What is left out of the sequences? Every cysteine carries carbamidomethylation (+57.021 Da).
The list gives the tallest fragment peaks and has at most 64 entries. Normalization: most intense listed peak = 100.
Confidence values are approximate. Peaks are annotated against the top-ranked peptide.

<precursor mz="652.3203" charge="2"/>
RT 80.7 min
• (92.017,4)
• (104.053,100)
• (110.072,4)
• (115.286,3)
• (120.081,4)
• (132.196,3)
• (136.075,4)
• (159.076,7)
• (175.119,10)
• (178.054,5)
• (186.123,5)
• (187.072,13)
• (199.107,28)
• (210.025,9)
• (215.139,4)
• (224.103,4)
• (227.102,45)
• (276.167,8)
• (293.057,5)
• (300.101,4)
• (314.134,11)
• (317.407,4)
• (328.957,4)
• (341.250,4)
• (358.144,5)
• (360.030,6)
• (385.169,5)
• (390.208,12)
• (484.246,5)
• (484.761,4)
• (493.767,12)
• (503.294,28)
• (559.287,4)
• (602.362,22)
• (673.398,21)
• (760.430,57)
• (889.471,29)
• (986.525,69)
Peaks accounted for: 104.053 imm. M, 986.525 y9, 760.430 y7, 227.102 PE internal, 889.471 y8, 199.107 PE-28 internal, 503.294 y4, 602.362 y5, 673.398 y6, 187.072 b2, 493.767 y9^2, 390.208 y3, 314.134 PES internal, 175.119 y1, 276.167 y2, 159.076 a2, 358.144 MPE internal, 385.169 PESA internal, 300.101 b3-18, 484.761 y9-18^2, 559.287 y10^2
Ranked matches: {"ADMPESAVLNTR": "99%"}
Chemical formula: C53H90N16O20S
Error: +1.7 ppm
Share of listed intensity explained: 86%
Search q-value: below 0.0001
Protein: Uncharacterized protein (LtaPh_2900400, A0A640KKK9)
Residues: 228-239
Observed mass: 1302.626 Da
Residues whose order the peaks leave open: A1-D2

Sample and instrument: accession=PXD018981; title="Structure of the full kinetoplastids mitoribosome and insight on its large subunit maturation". Species in the dataset: Leishmania tarentolae and Trypanosoma cruzi cruzi. Digested with trypsin. Instrument = Q Exactive.